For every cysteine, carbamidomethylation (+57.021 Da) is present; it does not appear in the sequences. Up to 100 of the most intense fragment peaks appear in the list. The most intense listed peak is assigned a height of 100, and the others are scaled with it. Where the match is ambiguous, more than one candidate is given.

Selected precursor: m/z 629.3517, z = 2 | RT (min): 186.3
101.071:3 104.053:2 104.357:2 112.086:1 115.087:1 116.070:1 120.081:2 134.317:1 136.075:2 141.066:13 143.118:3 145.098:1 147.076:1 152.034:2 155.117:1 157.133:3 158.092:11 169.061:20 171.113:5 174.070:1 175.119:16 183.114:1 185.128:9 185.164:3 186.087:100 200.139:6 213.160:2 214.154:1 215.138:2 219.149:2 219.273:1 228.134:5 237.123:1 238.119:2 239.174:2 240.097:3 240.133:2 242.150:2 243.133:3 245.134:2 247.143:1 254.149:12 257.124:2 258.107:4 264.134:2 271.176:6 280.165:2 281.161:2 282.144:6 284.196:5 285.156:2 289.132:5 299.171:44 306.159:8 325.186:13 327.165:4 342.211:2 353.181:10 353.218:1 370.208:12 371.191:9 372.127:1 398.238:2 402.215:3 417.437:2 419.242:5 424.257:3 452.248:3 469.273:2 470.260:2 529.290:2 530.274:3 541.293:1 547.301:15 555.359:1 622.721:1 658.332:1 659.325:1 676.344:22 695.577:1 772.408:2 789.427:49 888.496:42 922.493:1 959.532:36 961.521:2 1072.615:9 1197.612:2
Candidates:
1. ANLAVIEQIMR, 0.99
Cleavages seen: 9 of 10
Protein's organism: Bordetella bronchiseptica
Peaks accounted for: Q immonium at 101.071, M immonium at 104.053, R-NH3 immonium at 112.086, int. AV-CO at 143.118, int. LA-CO at 157.133, a2 at 158.092, b2-NH3 at 169.061, int. AV at 171.113, y1 at 175.119, int. LA at 185.128, int. VI-CO at 185.164, b2 at 186.087, int. NL-CO at 200.139, int. VI at 213.160, int. QI-CO at 214.154, int. IE-CO at 215.138, int. NL at 228.134, int. EQ-H2O at 240.097, int. QI at 242.150, int. IE at 243.133, int. EQ at 258.107, a3 at 271.176, b3-H2O at 281.161, b3-NH3 at 282.144, int. LAV at 284.196, y2-NH3 at 289.132, b3 at 299.171, y2 at 306.159, a4 at 342.211, b4-NH3 at 353.181, b4 at 370.208, int. IEQ at 371.191, int. NLAV at 398.238, y3-NH3 at 402.215, y3 at 419.242, b5-NH3 at 452.248, b5 at 469.273, int. VIEQ at 470.260, y4-H2O at 529.290, y4-NH3 at 530.274, y4 at 547.301, y5-H2O at 658.332, y5 at 676.344, y6-NH3 at 772.408, y6 at 789.427, y7 at 888.496, y8 at 959.532, y9 at 1072.615

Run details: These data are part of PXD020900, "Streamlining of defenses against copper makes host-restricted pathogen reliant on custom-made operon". Taxon: Bordetella bronchiseptica. The sample: material: cells; medium: Stainer-Scholte medium. The peptides result from digestion with trypsin. Analysis was carried out on Q Exactive.